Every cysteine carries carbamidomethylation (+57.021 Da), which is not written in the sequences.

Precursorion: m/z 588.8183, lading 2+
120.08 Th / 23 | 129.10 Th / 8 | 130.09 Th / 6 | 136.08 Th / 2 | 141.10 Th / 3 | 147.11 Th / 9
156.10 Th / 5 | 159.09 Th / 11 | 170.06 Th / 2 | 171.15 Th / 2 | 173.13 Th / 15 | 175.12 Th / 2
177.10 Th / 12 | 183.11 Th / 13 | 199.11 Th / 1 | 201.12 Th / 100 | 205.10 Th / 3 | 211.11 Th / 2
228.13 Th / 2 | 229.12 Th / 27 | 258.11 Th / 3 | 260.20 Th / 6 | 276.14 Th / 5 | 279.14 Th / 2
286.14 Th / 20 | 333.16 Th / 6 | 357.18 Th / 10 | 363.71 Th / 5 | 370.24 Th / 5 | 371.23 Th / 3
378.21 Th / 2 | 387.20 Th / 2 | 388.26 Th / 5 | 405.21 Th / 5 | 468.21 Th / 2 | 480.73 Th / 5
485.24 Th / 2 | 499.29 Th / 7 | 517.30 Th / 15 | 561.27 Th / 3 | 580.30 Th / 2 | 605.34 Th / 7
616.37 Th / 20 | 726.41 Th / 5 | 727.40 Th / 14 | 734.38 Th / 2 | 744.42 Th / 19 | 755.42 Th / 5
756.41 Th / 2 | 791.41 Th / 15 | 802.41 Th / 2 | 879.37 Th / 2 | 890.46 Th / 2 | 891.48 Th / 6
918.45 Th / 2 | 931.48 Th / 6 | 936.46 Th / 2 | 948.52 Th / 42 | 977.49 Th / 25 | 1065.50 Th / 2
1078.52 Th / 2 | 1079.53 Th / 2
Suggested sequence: DLGFQVEQIK
Reliability: 99%
Elemental formula: C53H85N13O17; Precursor error: +2.9 ppm; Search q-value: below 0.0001; Protein: Transcriptional regulator, MerR family (BruAb1_0216, Q57FF9); Position in protein: 55-64; Residues the ladder does not order: D1-L2
Identified fragments:
147.11 → y1+ +K
260.20 → y2+ +I
388.26 → y3+ +Q
517.30 → y4+ +E
616.37 → y5+ +V
744.42 → y6+ +Q
891.48 → y7+ +F
948.52 → y8+ +G
229.12 → b2+ +DL
286.14 → b3+ +G
561.27 → b5+ +FQ
129.10 → y1-H2O+
130.09 → y1-NH3+
370.24 → y3-H2O+
371.23 → y3-NH3+
499.29 → y4-H2O+
726.41 → y6-H2O+
727.40 → y6-NH3+
363.71 → y6-H2O++
931.48 → y8-NH3+
211.11 → b2-H2O+
201.12 → a2+
580.30 → prec-NH3++
177.10 → internal-GF-CO
205.10 → internal-GF
228.13 → internal-QV
258.11 → internal-EQ
276.14 → internal-FQ
333.16 → internal-GFQ
357.18 → internal-QVE
485.24 → internal-QVEQ
120.08 → Imm-F

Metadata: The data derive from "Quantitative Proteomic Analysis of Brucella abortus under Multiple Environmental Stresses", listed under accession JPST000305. Organism(s): Brucella abortus. The proteins underwent trypsin digestion. Acquired on Q Exactive.